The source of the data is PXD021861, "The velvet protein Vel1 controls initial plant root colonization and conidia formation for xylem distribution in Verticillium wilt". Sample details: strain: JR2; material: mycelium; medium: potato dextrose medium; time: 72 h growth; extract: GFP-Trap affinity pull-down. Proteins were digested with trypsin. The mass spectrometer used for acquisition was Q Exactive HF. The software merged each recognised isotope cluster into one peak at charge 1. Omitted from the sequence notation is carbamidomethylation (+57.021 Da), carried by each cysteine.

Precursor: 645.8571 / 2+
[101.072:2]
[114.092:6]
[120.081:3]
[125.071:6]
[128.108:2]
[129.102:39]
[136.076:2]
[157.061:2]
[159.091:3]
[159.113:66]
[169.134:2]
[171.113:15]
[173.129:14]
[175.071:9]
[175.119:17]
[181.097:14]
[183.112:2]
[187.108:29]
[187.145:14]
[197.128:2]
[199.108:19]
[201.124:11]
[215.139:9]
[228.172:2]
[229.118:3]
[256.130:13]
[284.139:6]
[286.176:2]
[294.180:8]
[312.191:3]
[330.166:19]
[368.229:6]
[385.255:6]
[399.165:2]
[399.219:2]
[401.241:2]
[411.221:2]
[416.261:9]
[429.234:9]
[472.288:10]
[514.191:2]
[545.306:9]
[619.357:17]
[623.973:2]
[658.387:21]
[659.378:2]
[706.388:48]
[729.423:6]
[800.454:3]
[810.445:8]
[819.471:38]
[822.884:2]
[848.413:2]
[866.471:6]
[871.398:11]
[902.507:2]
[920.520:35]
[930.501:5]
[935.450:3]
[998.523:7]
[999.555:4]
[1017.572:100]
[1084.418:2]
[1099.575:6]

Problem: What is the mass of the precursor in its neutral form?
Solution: Applying (m/z − 1.00728) × 2 yields 1289.700 Da.

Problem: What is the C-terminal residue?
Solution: Arginine (R).

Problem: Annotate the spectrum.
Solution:
175.119 y1
385.255 y3
472.288 y4
619.357 y5
706.388 y6
819.471 y7
920.520 y8
1017.572 y9
175.071 b2
368.229 y3-NH3
902.507 y8-H2O
999.555 y9-H2O
157.061 b2-H2O
256.130 b3-H2O
159.113 internal SV-CO
169.134 internal VP-CO
171.113 internal PT-CO
173.129 internal LS-CO
181.097 internal PT-H2O
183.112 internal LS-H2O
187.108 internal SV
187.145 internal TL-CO
197.128 internal VP
199.108 internal PT
201.124 internal LS
215.139 internal TL
294.180 internal PTL-H2O
312.191 internal PTL
120.081 immonium F

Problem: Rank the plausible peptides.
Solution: SSVPTLSFSPLR
Assignment confidence: 0.99
Also possible: none close

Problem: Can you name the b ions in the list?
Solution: b2.

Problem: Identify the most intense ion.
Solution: m/z 1017.572 is assigned as y9, that is, the last 9 residues (PTLSFSPLR), charge 1+.

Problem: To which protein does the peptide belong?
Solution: Altered inheritance of mitochondria protein 21 (BJF96_g2943, A0AA44WLL6), residues 785 to 796 (other genes whose proteins hold it: 1).